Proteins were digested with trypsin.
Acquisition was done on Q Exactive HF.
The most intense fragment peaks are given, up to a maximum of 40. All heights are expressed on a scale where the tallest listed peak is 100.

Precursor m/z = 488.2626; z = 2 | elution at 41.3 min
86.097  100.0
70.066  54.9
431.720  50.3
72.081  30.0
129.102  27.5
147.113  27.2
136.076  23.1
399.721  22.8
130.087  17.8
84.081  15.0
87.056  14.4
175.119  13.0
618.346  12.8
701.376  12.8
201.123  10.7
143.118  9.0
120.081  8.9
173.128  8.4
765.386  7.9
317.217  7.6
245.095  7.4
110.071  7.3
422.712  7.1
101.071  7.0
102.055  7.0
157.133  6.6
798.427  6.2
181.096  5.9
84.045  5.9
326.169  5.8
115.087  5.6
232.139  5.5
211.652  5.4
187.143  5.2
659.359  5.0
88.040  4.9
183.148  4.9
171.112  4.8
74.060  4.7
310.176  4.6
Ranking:
* IPM[+15.9949]TAEGLK 0.99
Mods: oxidation on M3; Cleavages seen: 5 of 8; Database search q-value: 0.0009; Observed mass: 974.511 Da
Fragment assignments: 147.113 -> y1; 317.217 -> y3; 618.346 -> y6; 765.386 -> y7; 431.720 -> y8++; 129.102 -> y1-H2O; 130.087 -> y1-NH3; 701.376 -> y7-CH4SO; 798.427 -> y8-CH4SO; 399.721 -> y8-CH4SO++; 422.712 -> y8-H2O++; 183.148 -> a2; 143.118 -> internal-GL-CO; 171.112 -> internal-GL; 245.095 -> internal-PM[+15.9949]; 70.066 -> imm P; 74.060 -> imm T; 84.045 -> imm E-H2O; 84.081 -> imm K-NH3; 86.097 -> imm L/I; 102.055 -> imm E